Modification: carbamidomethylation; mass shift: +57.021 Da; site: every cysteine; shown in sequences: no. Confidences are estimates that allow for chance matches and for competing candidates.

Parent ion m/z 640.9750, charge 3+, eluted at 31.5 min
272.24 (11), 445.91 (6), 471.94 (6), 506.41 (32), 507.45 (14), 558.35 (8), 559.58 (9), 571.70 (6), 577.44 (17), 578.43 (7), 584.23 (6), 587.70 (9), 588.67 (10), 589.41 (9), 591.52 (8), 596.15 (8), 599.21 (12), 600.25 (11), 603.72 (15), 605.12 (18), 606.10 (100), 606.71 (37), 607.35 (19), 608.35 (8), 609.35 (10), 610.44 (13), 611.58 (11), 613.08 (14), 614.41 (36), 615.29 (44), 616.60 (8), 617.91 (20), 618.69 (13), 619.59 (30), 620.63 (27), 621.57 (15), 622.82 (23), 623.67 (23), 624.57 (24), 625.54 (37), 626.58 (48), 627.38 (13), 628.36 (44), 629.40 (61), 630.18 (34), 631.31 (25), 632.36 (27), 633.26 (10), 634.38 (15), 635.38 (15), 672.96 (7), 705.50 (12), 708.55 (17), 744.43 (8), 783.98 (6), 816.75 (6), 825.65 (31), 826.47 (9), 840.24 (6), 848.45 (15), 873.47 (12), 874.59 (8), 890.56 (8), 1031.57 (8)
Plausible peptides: {"(+43.01)-TRQEWESAGQQAPHPR": 0.55}
Neutral mass: 1919.903 Da
Ion assignments:
mz,ion
272.24,y2+
445.91,y8++
506.41,y4+
507.45,y4+ 13C
558.35,b4+
577.44,y5+
578.43,y5+ 13C
589.41,y11++
672.96,b11++
705.50,y6+
708.55,b12++
744.43,b5+
825.65,b14++
873.47,b6+
874.59,b6+ 13C
890.56,y8+

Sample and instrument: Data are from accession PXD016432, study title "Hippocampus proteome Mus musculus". Sample organism: Mus musculus. The proteins had been digested by trypsin. Mass spectrometer: Orbitrap Fusion ETD. Fragmentation method: CID. Fragment masses are of low resolution, good to about 0.5 m/z.